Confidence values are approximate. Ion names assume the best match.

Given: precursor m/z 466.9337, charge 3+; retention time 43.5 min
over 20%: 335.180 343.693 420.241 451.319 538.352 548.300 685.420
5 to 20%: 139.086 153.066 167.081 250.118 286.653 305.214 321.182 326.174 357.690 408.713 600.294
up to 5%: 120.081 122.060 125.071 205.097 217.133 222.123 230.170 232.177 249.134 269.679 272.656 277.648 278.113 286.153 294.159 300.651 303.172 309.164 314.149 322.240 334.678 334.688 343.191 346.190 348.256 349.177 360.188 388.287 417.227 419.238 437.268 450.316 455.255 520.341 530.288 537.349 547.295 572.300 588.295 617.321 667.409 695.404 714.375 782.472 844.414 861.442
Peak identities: {"451.32": "y1", "538.35": "y2", "269.68": "y2++", "685.42": "y3", "782.47": "y4", "420.24": "b1", "548.30": "b2", "617.32": "b3", "714.38": "b4", "861.44": "b5", "520.34": "y2-H2O", "667.41": "y3-H2O", "530.29": "b2-H2O", "600.29": "b3-NH3", "844.41": "b5-NH3", "139.09": "int(S(-18.01)P-CO)", "167.08": "int(S(-18.01)P)", "314.15": "int(S(-18.01)PF)", "120.08": "immonium F", "305.21": "tag ion"}
Ranked matches:
1. (+304.21)-DQS(-18.01)PFSK(+304.21) (confidence 90%)
Molecular formula: C51[13C]14H101N11[15N]4O18; Bond coverage: 6 of 6; Organism: Homo sapiens; Precursor neutral mass: 1397.779 Da; Stretches of unproven order: none

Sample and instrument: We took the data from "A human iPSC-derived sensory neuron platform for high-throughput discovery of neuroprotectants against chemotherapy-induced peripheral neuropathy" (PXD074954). organism=Homo sapiens. Sample conditions: run type: fraction series; extract: Fe-NTA phosphopeptide enrichment; fraction: 8. Proteins were proteolysed with trypsin. Fragmentation: HCD; instrument: Orbitrap Ascend.